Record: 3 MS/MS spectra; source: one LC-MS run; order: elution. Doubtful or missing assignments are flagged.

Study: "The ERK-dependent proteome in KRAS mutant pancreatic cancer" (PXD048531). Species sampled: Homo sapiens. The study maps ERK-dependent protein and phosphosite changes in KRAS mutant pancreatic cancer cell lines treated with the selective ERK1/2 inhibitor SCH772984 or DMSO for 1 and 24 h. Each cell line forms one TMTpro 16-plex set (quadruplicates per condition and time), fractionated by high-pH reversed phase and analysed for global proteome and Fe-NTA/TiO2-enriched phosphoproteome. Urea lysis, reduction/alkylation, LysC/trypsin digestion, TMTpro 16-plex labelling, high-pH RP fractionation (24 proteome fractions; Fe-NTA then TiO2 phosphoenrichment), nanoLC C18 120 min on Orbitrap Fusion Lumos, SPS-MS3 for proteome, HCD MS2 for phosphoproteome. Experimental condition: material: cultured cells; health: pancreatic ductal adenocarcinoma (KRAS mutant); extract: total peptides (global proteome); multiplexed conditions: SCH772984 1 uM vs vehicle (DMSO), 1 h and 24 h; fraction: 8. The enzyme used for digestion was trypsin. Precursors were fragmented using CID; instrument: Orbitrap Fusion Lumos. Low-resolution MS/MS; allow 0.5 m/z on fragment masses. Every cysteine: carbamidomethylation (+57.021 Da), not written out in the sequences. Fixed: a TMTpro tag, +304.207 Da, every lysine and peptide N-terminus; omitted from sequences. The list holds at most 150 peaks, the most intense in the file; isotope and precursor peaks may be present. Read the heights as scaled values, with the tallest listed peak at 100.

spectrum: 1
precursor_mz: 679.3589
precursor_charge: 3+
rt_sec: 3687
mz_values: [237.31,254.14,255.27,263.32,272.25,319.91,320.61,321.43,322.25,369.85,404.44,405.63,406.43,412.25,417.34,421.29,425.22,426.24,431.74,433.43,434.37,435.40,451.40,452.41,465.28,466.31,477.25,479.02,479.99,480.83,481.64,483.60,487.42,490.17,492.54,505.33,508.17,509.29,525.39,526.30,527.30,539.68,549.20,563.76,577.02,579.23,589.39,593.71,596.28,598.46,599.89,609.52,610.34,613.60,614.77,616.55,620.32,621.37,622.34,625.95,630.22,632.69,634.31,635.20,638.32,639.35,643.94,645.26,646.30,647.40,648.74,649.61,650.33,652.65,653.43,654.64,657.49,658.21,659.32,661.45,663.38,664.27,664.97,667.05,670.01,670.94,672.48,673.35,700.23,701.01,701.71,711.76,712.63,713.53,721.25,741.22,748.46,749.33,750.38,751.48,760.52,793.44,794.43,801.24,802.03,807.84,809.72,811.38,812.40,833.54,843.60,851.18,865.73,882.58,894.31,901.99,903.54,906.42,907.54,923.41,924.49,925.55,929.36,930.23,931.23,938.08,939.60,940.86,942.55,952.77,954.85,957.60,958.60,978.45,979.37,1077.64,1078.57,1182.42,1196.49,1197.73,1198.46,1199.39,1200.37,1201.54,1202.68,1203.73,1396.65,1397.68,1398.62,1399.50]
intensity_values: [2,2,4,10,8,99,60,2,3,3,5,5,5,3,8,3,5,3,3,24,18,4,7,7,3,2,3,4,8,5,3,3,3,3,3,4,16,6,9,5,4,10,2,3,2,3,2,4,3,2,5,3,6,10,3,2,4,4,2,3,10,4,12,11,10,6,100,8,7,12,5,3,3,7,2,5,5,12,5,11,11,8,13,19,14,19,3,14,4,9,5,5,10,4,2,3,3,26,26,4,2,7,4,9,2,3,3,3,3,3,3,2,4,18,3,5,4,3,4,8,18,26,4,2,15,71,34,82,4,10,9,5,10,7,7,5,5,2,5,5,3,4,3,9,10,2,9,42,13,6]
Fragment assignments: none made
Likeliest peptide: unassigned
Neutral mass: 2035.055 Da

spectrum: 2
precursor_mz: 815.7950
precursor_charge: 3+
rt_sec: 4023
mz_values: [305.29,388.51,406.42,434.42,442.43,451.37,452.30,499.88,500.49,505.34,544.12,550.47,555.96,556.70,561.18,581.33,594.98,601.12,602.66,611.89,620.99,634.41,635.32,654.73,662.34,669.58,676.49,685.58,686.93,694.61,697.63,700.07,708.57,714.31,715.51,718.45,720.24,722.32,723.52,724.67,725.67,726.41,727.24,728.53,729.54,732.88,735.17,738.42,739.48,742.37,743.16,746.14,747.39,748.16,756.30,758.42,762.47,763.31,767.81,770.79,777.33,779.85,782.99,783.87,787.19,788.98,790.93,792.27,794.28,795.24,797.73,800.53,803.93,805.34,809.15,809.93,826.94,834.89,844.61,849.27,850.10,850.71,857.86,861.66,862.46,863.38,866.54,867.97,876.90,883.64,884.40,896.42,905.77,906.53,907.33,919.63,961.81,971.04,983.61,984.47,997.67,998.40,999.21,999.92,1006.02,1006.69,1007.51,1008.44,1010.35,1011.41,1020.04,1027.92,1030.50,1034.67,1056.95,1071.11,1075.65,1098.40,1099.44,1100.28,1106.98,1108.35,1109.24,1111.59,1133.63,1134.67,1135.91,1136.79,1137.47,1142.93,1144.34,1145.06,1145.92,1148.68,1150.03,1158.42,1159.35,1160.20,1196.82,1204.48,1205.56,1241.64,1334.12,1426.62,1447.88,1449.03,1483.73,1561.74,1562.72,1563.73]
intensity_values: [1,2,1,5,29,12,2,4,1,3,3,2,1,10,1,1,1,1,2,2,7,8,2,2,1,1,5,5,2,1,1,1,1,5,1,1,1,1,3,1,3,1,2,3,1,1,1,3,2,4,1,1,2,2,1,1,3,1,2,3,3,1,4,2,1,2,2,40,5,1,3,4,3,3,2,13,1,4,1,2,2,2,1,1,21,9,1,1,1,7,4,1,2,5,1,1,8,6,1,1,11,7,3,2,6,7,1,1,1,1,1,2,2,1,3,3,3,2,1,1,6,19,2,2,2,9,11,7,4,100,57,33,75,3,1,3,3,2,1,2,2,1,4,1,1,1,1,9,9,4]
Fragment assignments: none made
Likeliest peptide: not identified
Neutral mass: 2444.363 Da

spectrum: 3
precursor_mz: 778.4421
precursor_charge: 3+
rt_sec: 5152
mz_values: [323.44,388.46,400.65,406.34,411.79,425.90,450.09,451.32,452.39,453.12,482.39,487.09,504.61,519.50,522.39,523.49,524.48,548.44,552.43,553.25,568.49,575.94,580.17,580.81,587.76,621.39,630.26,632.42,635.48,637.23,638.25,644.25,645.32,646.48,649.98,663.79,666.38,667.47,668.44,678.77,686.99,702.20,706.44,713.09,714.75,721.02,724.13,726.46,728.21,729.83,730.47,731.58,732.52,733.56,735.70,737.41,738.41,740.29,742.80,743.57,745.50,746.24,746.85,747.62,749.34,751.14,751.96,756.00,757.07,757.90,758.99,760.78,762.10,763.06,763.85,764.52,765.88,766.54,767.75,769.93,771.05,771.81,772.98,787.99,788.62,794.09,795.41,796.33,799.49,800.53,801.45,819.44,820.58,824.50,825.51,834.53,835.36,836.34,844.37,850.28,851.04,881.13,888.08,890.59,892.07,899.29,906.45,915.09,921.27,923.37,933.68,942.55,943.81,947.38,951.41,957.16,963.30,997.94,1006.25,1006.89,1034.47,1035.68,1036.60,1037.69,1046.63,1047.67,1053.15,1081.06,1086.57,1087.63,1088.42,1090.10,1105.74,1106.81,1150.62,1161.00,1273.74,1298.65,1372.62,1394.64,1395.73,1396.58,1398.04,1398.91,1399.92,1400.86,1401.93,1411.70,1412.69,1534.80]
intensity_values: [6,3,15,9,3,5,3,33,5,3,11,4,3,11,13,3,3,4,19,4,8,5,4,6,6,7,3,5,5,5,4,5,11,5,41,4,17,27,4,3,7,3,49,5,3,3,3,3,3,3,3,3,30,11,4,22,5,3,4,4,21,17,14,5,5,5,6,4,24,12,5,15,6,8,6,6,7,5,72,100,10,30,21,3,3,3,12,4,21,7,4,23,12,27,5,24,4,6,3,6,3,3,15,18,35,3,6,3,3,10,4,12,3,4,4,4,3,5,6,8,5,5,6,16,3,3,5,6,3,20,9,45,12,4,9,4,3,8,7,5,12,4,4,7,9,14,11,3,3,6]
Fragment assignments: none made
Likeliest peptide: no peptide assigned
Neutral mass: 2332.304 Da